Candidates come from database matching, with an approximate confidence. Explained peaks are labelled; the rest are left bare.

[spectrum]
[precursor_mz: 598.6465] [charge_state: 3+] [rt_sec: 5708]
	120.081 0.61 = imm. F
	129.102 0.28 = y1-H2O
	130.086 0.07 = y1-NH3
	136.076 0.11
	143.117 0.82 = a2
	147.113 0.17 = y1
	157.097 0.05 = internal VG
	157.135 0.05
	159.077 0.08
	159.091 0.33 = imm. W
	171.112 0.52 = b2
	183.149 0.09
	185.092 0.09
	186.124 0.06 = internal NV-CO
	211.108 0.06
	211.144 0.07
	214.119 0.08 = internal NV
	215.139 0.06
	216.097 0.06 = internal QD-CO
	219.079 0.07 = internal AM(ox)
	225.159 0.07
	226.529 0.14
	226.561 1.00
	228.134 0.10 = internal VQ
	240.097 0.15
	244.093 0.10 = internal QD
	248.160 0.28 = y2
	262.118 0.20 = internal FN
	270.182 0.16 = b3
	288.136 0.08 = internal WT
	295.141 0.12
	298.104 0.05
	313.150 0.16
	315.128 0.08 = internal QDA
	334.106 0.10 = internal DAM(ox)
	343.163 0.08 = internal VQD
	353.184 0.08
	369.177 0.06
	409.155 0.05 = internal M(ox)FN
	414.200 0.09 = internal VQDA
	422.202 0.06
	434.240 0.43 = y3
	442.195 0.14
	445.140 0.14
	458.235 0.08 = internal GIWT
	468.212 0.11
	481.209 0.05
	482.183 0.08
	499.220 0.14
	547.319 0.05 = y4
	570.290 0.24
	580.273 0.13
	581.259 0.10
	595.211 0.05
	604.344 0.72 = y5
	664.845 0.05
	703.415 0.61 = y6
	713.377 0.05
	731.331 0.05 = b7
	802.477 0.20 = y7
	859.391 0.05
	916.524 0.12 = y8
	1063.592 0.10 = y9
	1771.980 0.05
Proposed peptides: {"GLVQDAM(ox)FNVVGIWTK": "confident"}
Modifications: oxidation on M7; Elemental formula: C82H128N20O23S; Calculated monoisotopic mass: 1792.9182 Da; Error: -0.3 ppm; Explained intensity: 64%; Bonds covered: 11 of 15; Protein: D-Lysine 5,6-aminomutase alpha subunit (Ferpe_0545, H9UAZ0); Residues: 388-403; Species: Fervidobacterium pennivorans; Order not shown by the fragments: G1-L2, Q4-M7

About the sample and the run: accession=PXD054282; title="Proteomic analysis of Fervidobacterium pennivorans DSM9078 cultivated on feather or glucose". Sample from Fervidobacterium pennivorans DSM 9078. The sample: strain: DSM 9078; genome: CP003260. Protease for the digest: trypsin. Mass spectrometer used: Orbitrap Exploris 480.